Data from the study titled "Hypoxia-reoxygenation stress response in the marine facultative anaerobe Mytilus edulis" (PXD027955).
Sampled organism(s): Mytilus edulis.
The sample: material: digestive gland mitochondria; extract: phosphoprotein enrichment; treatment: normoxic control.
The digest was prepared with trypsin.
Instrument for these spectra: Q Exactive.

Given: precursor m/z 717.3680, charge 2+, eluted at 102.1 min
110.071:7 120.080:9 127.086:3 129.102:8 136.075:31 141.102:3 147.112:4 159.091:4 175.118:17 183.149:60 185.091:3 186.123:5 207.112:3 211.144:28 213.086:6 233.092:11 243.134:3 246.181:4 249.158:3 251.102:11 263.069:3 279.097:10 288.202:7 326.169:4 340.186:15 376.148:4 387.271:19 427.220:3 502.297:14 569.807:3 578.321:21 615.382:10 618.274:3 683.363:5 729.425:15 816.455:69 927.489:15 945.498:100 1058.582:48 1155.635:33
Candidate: YDPLESNLDVIR (very high)
Modifications: none | Calculated monoisotopic mass: 1432.7198 Da | Error: +1.1 ppm | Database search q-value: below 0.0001 | From protein: V-type proton ATPase 21 kDa proteolipid subunit c'' (MEDL_38112, A0A8S3ST96) | Location: 128-139 | Protein's organism: Mytilus edulis | Observed mass: 1432.721 Da | Stretches of unproven order: Y1-D2
Matched peaks: y(1) 175.118, y(2) 288.202, y(3) 387.271, y(4) 502.297, y(5) 615.382, y(6) 729.425, y(7) 816.455, y(8) 945.498, y(9) 1058.582, y(10) 1155.635, y(10)^2 578.321, b(2) 279.097, b(3) 376.148, b(5) 618.274, y(8)-18 927.489, y(10)-17^2 569.807, a(2) 251.102, internal PL-28 183.149, internal DP-28 185.091, internal PL 211.144, internal DP 213.086, internal LE 243.134, internal DPL 326.169, internal PLE 340.186, internal PLES 427.220, Y immonium 136.075